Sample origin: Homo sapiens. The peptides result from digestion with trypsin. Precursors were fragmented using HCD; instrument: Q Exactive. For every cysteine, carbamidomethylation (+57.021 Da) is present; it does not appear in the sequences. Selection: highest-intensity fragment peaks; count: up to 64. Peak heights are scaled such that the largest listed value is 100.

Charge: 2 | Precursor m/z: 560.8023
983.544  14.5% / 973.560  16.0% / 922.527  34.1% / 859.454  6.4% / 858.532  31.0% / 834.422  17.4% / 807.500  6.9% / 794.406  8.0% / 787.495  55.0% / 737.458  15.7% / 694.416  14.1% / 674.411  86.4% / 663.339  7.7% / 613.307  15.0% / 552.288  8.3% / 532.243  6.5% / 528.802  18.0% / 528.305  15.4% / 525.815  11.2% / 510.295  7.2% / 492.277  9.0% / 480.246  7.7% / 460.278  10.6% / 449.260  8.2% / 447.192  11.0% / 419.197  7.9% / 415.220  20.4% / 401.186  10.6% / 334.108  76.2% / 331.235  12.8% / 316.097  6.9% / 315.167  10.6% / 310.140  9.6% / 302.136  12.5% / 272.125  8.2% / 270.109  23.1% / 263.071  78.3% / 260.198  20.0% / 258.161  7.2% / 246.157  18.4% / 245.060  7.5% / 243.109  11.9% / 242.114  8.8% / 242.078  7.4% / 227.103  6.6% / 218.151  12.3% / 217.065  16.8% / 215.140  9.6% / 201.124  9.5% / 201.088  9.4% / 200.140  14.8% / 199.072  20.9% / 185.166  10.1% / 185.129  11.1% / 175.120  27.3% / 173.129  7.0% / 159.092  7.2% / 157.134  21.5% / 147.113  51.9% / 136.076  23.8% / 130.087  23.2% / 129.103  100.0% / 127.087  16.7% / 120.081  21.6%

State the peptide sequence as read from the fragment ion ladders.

Given a precursor m/z of 560.8023 and a charge of 2+, the neutral mass equals 1119.590 Da.

y ladder, starting at 19.018 for water plus a proton, read from the C-terminus:
y1 147.113: +128.095 = K
y2 260.198: +113.085 = L/I
y3 331.235: +71.037 = A
y4 460.278: +129.043 = E
y6 674.411: +214.133 = a gap consistent with L/I + T
y7 787.495: +113.084 = L/I
y8 858.532: +71.037 = A
y9 973.560: +115.028 = D
Last y ion to MH+: 147.04 = M(+15.99)

b ladder, starting at 1.007 for a proton, read from the N-terminus:
b2 263.071: +262.064 = a gap consistent with D + M(+15.99), or M + M
b3 334.108: +71.037 = A
b4 447.192: +113.084 = L/I

These steps get as far as M[+15.9949]DAL{214.133}EALK, leaving the gaps open. I and L are not distinguished.

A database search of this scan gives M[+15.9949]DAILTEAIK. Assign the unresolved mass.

214.133 Da is LT, whose residues add up to 214.132.
Peptide mass: 1119.585 Da (calculated).

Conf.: confident, 99%
Peak assignments:
129.103: y(1)-H2O
130.087: y(1)-NH3
147.113: y(1)
157.134: AI-CO internal
185.129: AI internal
199.072: b(2)-CH4SO
201.088: EA internal
215.140: LT internal
245.060: b(2)-H2O
260.198: y(2)
263.071: b(2)
270.109: b(3)-CH4SO
302.136: TEA internal
316.097: b(3)-H2O
331.235: y(3)
334.108: b(3)
415.220: LTEA internal
419.197: a(4)
447.192: b(4)
460.278: y(4)
528.802: precursor-CH4SO²⁺
552.288: precursor-NH3²⁺
674.411: y(6)
787.495: y(7)
858.532: y(8)
973.560: y(9)